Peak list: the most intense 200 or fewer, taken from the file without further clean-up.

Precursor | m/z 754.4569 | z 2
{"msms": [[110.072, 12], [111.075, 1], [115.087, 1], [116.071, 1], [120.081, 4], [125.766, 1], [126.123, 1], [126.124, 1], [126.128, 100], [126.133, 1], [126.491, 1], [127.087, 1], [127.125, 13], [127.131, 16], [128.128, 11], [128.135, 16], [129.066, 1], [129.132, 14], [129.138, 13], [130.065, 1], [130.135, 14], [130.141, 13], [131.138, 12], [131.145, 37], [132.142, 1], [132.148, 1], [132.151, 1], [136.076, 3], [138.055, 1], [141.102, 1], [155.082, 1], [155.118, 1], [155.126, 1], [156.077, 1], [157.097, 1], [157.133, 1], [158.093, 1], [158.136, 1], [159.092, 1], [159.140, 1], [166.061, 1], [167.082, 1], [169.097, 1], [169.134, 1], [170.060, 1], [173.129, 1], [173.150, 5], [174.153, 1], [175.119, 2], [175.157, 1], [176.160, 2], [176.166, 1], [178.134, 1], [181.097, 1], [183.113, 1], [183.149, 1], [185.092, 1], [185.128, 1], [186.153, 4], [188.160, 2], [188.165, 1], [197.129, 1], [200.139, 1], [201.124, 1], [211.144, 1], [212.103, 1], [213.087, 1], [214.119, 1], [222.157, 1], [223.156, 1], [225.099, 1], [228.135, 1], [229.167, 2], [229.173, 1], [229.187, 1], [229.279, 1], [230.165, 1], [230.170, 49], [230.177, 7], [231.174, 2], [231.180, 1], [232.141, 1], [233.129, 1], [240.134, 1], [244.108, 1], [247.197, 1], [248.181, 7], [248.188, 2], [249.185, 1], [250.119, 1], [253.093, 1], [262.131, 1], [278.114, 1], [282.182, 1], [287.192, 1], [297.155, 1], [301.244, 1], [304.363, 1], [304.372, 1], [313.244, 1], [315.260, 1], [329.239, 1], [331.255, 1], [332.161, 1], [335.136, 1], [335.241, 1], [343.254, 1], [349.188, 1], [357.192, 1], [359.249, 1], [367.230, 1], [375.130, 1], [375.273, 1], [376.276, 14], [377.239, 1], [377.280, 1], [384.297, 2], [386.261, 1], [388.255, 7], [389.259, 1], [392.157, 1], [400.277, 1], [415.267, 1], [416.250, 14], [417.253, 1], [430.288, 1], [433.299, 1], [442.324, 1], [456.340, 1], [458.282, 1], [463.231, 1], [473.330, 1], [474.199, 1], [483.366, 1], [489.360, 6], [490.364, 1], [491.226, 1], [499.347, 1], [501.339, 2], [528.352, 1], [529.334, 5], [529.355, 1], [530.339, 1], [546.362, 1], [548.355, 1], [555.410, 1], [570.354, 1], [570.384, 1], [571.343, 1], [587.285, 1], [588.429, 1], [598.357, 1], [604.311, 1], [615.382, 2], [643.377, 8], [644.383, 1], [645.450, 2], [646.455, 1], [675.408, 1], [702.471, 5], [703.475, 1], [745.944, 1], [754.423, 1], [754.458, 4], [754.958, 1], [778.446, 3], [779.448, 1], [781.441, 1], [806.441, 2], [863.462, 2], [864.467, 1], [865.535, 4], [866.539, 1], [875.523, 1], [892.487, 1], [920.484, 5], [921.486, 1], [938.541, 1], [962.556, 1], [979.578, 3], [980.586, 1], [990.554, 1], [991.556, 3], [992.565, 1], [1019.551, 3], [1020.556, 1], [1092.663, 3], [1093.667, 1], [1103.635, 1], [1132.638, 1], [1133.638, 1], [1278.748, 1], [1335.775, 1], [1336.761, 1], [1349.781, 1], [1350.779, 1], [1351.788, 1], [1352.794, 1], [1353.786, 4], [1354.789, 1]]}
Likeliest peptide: (tmt)-WLNYGGVIK(tmt), 99%
PTMs: a TMT 6/10/11-plex tag on the N-terminus and a TMT 6/10/11-plex tag on K9 | Molecular formula: C67[13C]8H116N14[15N]2O16 | Theoretical neutral mass: 1506.8964 Da | Precursor error: +1.9 ppm | Intensity explained: 79% | Cleavages seen: 8 of 8 | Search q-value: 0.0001 | Source protein: DNA primase small subunit (PRIM1, P49642) | Taxon: Homo sapiens | Observed mass: 1506.899 Da
Peak identities: 126.13 is reporter ion, 230.17 is whole tag, 131.15 is reporter ion, 128.14 is reporter ion, 127.13 is reporter ion, 416.25 is b1, 129.13 is reporter ion, 130.14 is reporter ion, 376.28 is y1, 129.14 is reporter ion, 130.14 is reporter ion, 127.13 is reporter ion, 131.14 is reporter ion, 128.13 is reporter ion, 643.38 is b3, 388.26 is a1, 489.36 is y2, 529.33 is b2, 702.47 is y5, 920.48 is b6, 754.46 is precursor²⁺, 865.54 is y6, 979.58 is y7, 1019.55 is b7, 991.56 is a7, 778.45 is a4, 1092.66 is y8, 136.08 is immonium Y, 645.45 is y4, 231.17 is whole tag isotope, 806.44 is b4, 863.46 is b5, 615.38 is a3, 501.34 is a2, 754.96 is precursor²⁺ isotope, 159.09 is immonium W, 417.25 is b1 isotope, 377.28 is y1 isotope, 1132.64 is b8, 921.49 is b6 isotope, 644.38 is b3 isotope, 588.43 is y3, 132.15 is reporter ion isotope, 1020.56 is b7 isotope, 703.48 is y5 isotope, 892.49 is a6, 278.11 is internal YGG, 866.54 is y6 isotope, 980.59 is y7 isotope, 392.16 is internal NYGG, 490.36 is y2 isotope, 126.12 is reporter ion, 126.12 is reporter ion, 864.47 is b5 isotope, 389.26 is a1 isotope, 530.34 is b2 isotope, 646.46 is y4 isotope, 126.13 is reporter ion, 132.14 is reporter ion isotope, 1093.67 is y8 isotope, 214.12 is internal GGV, 962.56 is y7-NH3, 359.25 is y1-NH3, 745.94 is precursor-NH3²⁺, 335.14 is internal NYG, 992.57 is a7 isotope, 1133.64 is b8 isotope, 779.45 is a4 isotope

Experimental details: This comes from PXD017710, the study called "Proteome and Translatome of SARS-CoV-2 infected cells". In terms of species, the sample is from Homo sapiens. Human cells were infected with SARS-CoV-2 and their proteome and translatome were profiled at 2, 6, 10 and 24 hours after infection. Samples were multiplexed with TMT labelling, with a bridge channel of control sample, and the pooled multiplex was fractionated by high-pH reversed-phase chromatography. Sample details: run type: fraction series; material: cells; fraction: 8. Enzyme used for proteolysis: trypsin. Mass spectrometer Q Exactive HF, fragmentation HCD.